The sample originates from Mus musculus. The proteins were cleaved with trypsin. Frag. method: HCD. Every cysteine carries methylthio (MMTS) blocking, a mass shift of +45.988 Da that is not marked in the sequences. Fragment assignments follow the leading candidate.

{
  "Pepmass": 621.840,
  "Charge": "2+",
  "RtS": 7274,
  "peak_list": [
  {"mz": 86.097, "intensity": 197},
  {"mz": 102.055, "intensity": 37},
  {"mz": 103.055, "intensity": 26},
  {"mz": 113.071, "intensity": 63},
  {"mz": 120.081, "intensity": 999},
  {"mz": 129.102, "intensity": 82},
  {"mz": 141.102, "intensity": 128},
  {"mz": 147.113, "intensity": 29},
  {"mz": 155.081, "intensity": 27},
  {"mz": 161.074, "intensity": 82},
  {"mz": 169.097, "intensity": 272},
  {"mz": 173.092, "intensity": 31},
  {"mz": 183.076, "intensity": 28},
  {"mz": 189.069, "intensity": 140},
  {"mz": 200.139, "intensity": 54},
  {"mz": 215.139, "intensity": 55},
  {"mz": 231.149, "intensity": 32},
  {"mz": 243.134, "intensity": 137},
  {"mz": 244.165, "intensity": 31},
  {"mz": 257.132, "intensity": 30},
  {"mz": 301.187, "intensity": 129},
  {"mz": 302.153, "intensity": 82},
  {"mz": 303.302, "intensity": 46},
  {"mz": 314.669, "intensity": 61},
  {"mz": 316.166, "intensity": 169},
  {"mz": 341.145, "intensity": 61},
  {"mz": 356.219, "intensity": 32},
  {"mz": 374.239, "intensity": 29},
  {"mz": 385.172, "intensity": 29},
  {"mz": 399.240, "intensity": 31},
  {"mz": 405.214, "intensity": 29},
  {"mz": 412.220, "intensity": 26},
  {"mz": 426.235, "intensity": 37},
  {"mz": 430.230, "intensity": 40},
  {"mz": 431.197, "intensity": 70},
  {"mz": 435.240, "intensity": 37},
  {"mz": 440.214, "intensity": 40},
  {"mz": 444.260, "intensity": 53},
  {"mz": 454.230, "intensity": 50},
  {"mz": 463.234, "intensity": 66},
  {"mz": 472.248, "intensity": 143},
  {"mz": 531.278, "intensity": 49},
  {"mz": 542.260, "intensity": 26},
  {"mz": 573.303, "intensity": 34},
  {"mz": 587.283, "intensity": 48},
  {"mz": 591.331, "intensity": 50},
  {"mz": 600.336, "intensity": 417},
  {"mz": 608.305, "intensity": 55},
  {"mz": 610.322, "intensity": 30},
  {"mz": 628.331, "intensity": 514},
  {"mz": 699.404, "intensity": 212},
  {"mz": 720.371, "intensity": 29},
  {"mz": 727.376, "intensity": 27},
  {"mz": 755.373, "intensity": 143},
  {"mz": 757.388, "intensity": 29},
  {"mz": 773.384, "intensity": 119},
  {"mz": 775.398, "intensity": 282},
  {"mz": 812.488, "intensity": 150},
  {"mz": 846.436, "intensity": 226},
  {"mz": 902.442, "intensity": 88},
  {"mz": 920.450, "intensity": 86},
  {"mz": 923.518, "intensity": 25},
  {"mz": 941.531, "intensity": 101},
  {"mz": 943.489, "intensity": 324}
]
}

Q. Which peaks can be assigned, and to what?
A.
mz,ion
147.113,y1 +K
374.239,y3 +NI
600.336,y5 +PE
699.404,y6 +V
812.488,y7 +I
941.531,y8 +E
189.069,b2 +GM
302.153,b3 +L
431.197,b4 +E
129.102,y1-H2O
923.518,y8-H2O
161.074,a2
341.145,internal-PEN
356.219,internal-LEI
440.214,internal-VPEN
454.230,internal-PENI
86.097,immonium L/I
102.055,immonium E

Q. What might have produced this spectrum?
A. {"GMLEIVPENIK": "secure, 99%"}
Probably co-isolated: EAEKPAFFPAFPTEGPK [z=3] - y2 244.165, y3 301.187, y4 430.230, y5 531.278, y6 628.331, b7 773.384, y7 775.398, y8 846.436, b8 920.450, y9 943.489